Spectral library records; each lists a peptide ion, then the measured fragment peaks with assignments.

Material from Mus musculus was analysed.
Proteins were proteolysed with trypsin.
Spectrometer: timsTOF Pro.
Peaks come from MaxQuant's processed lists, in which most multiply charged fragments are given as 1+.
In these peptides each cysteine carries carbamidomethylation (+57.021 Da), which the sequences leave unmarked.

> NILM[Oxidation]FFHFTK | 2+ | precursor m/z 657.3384
200.1375 (2)(a2) 228.0233 (2)
326.1633 (1) 341.2192 (4)(b3)
344.1992 (1) 395.2313 (5)(y3)
418.7041 (2) 441.2192 (2)
487.2281 (2)(y7^2) 488.2485 (3)(b4)
522.2329 (1) 532.2799 (4)(y4)
543.3210 (1) 544.7759 (2)
549.2676 (2) 568.3176 (3)
599.2986 (2) 625.3381 (10)(prec-CH4SO^2)
635.3190 (7)(b5) 648.8358 (5)(prec-NH3^2)
661.3344 (2)(y5-H2O) 679.3567 (2)(y5)
699.7448 (2) 809.4080 (2)(y6-NH3)
826.4285 (6)(y6) 827.4470 (3)
839.3844 (3) 882.4328 (2)
909.4601 (2)(y7-CH4SO) 910.4736 (3)
921.4491 (1) 973.4565 (19)(y7)
1022.5430 (10)(y8-CH4SO) 1066.5326 (2)(b8)
1086.5449 (31)(y8) 1096.5236 (3)
1167.5625 (3)(b9) 1199.6241 (3)(y9)
1209.6115 (6) 1313.6693 (100)(prec)
ID confidence: high

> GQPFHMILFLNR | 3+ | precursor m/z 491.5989
382.1923 (1)(internal HMI) 402.2462 (3)(y3)
549.3113 (6)(y4) 595.8262 (3)(y9^2)
627.3143 (1) 662.3979 (4)(y5)
739.4018 (2) 775.4803 (3)(y6)
783.3984 (1) 906.5193 (3)(y7)
1043.5820 (4)(y8) 1287.7006 (100)(y10)
1398.7242 (2)(y11-NH3) 1454.7513 (2)
ID confidence: high

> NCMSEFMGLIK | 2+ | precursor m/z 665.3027
260.1971 (3)(y2) 275.0791 (16)(b2)
364.2027 (2) 406.1183 (5)(b3)
430.3070 (2)(y4) 431.3037 (3)
475.1396 (4)(b4-H2O) 481.7505 (2)
493.1529 (4)(b4) 561.3438 (8)(y5)
580.3256 (3) 600.2770 (4)
606.1708 (4) 606.2764 (2)
613.7921 (2) 622.1979 (2)(b5)
644.3054 (2) 656.3043 (4)(prec-H2O^2)
692.2731 (4) 693.2024 (2)
708.4046 (5)(y6) 709.4049 (6)
724.4511 (2) 748.3851 (2)
750.3332 (4) 769.2686 (3)(b6)
791.7347 (2) 796.3362 (2)
837.4570 (12)(y7) 838.4481 (4)
924.4842 (62)(y8) 1055.5262 (31)(y9)
1057.5724 (3) 1215.5573 (16)(y10)
1225.5615 (2) 1295.5566 (7)
1313.5804 (13) 1328.8126 (6)
1329.6060 (100)(prec) 1332.4596 (2)
ID confidence: high

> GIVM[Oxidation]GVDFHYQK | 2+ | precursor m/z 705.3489
270.1809 (1)(b3) 375.2031 (1)
417.2156 (3)(b4) 438.2380 (2)(y3)
474.2401 (2)(b5) 545.3145 (1)(a6)
573.3055 (1)(b6) 575.2933 (3)(y4)
644.0007 (1) 688.3323 (3)(b7)
722.3644 (5)(y5) 805.3539 (1)
835.4075 (1)(b8) 837.3934 (7)(y6)
936.4473 (2)(y7) 944.4636 (1)
945.4691 (2) 993.4785 (26)(y8)
1071.5278 (1)(b10-CH4SO) 1076.5295 (2)
1135.5295 (2)(b10) 1140.5146 (8)(y9)
1141.5157 (8)(y9+i) 1175.5847 (5)(y10-CH4SO)
1239.5829 (26)(y10) 1345.6968 (17)
1409.6891 (100)(prec) 1409.9010 (1)
ID confidence: high

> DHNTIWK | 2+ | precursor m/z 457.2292
200.1364 (4) 236.0672 (6)
253.0898 (12)(b2) 285.6683 (5)
317.1681 (4) 325.6660 (4)
333.1989 (8) 367.1382 (5)(b3)
375.6851 (4) 406.7172 (4)
417.8201 (6) 437.6978 (6)
448.2209 (38)(prec-H2O^2) 448.7218 (51)
449.4345 (6) 449.7120 (9)
468.1828 (16)(b4) 473.2844 (7)
487.8993 (7) 538.2521 (4)
547.3240 (12)(y4) 553.2751 (5)(a5)
558.6464 (4) 561.2834 (9)
563.2542 (22)(b5-H2O) 581.2646 (42)(b5)
591.2757 (4) 612.2589 (4)
632.3051 (4) 661.3656 (100)(y5)
689.3487 (21) 750.3356 (8)
767.2607 (5) 767.3454 (33)(b6)
798.4244 (17)(y6) 812.4199 (8)
878.4150 (20) 878.4698 (5)
917.1652 (5) 917.4247 (4)
ID confidence: high

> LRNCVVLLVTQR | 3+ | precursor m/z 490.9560
227.1788 (4) 303.1745 (4)(y2)
322.1685 (5)(b5^2) 358.2069 (6)
365.2362 (8)(y6^2) 404.2247 (25)(y3)
419.7305 (6)(b7-NH3^2) 424.2206 (4)
428.2449 (23)(b7^2) 435.2553 (5)
439.2823 (4) 453.2601 (4)(y11^3)
460.2865 (4) 485.7893 (11)
503.2913 (63)(y4) 544.2623 (20)(b4)
562.3154 (10) 615.3334 (9)(a5)
616.2995 (6) 616.3759 (100)(y5)
639.3459 (4) 643.3344 (66)(b5)
675.3900 (14) 729.4595 (95)(y6)
742.3986 (88)(b6) 756.4228 (4)
757.4186 (7) 828.5300 (32)(y7)
855.4806 (57)(b7) 869.4977 (6)
968.5728 (21)(b8) 970.5732 (6)
983.4644 (7) 1067.6459 (7)(b9)
1141.6469 (72) 1254.7250 (50)
1367.8141 (59) 1460.8975 (11)
1471.7002 (9) 1471.8459 (11)
ID confidence: high